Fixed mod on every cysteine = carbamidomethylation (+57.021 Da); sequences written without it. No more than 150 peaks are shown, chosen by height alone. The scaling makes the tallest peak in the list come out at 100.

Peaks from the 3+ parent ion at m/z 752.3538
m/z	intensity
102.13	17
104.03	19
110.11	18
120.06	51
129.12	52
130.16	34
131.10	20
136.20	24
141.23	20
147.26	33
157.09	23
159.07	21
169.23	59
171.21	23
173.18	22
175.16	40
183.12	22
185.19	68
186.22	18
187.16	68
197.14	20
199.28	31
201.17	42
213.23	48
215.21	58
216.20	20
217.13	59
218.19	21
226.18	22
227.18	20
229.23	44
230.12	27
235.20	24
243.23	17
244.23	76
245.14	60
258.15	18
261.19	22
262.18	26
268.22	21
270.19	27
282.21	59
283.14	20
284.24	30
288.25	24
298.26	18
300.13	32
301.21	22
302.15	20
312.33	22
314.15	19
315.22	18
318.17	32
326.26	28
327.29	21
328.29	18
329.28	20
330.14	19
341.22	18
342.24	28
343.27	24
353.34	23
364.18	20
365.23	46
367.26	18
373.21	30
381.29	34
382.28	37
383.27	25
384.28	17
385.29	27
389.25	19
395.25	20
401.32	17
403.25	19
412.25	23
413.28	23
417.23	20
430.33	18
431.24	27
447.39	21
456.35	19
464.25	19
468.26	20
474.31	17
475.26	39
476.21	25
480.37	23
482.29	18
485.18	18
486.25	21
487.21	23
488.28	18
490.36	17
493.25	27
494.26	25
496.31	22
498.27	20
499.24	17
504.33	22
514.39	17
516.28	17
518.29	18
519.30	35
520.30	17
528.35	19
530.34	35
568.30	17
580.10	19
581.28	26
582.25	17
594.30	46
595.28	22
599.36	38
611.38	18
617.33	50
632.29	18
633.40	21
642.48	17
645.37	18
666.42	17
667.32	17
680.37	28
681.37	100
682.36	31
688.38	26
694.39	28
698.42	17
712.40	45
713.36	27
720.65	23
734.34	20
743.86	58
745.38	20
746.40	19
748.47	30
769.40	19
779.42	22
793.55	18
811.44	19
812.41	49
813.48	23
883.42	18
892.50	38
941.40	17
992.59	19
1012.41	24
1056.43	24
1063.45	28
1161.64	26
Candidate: LTDTPAIVTTDADEMSTQM(ox)AK, 99%
Molecular formula: C92H155N23O38S2 | Bond coverage: 15 of 20 | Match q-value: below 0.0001 | Neutral mass: 2254.040 Da | Order not shown by the fragments: L1-T2, D3-T4, T9-A12
Peak annotations: 104.03 imm(M) | 129.12 y1-H2O | 147.26 y1 | 187.16 a2 | 197.14 b2-H2O | 215.21 b2 | 218.19 y2 | 365.23 y3 | 413.28 b4-H2O | 431.24 b4 | 475.26 y4-H2O | 493.25 y4 | 528.35 b5 | 581.28 b6-H2O | 594.30 y5 | 595.28 y5+i | 599.36 b6 | 681.37 y6 | 682.36 y6+i | 694.39 b7-H2O | 712.40 b7 | 713.36 b7+i | 811.44 b8 | 812.41 y7 | 813.48 y7+i | 941.40 y8 | 1056.43 y9

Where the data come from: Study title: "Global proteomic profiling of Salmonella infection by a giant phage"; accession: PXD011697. The origin of the sample is Salmonella phage SPN3US. The sample: material: cells; medium: M9CA medium with glucose. Enzyme: trypsin. MS instrument: Orbitrap Fusion Lumos. Low-resolution MS/MS; allow 0.5 m/z on fragment masses.